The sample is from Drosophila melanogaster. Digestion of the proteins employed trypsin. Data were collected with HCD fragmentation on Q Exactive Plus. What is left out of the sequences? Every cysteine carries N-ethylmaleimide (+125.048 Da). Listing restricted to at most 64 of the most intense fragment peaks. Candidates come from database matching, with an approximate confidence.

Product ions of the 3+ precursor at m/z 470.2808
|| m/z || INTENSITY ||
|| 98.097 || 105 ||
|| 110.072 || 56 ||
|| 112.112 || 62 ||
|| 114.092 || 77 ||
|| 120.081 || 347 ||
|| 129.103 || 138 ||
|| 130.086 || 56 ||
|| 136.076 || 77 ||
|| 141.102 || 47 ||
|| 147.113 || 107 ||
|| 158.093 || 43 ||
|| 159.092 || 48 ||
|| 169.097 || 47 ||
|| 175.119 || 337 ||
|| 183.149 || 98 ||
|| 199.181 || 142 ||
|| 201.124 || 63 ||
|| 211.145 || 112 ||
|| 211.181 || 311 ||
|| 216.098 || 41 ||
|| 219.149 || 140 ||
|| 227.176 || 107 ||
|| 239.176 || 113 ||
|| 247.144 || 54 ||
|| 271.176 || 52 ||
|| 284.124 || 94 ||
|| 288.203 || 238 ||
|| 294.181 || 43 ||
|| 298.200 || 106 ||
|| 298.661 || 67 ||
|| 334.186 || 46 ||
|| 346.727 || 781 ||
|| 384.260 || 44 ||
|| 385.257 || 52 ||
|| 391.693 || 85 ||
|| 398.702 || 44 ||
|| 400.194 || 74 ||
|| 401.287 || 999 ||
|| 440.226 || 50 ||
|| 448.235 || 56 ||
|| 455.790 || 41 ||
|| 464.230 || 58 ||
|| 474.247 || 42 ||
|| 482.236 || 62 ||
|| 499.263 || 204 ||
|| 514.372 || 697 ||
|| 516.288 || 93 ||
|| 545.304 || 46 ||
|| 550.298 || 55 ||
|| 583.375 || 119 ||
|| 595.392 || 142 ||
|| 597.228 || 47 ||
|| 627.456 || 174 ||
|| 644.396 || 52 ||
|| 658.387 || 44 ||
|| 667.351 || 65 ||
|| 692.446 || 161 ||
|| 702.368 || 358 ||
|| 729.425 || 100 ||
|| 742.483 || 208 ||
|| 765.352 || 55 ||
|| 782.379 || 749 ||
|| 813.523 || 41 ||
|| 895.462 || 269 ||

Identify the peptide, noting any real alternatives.
- NERVPADLILLR - 99%

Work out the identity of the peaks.
y3+ (401.287), b7+ (782.379), y4+ (514.372), y1+ (175.119), b8+ (895.462), y2+ (288.203), y6+ (742.483), b4+ (499.263), y5+ (627.456), int LI-CO (199.181), y10++ (583.375), int LI (227.176), int PAD (284.124), b7++ (391.693), b3+ (400.194), b5++ (298.661), b6+ (667.351), b4-NH3+ (482.236), b8++ (448.235), b7-NH3+ (765.352), y2-NH3+ (271.176), int PA (169.097), int PA-CO (141.102), y3-NH3+ (384.260), y1-NH3+ (158.093), y8++ (455.790), y7+ (813.523), a2+ (216.098)

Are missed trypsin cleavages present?
Missed cleavage count: 1; located after R3.

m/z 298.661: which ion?
m/z 298.661 is assigned as b5++, that is, the first 5 residues (NERVP), charge 2+.

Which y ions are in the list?
y1, y2, y3, y4, y5, y6, y7, y8 and y10.

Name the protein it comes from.
Phospholipid-transporting ATPase (CG6263, Q9VK06), residues 344 to 355; the same sequence is also encoded elsewhere (other genes: 4).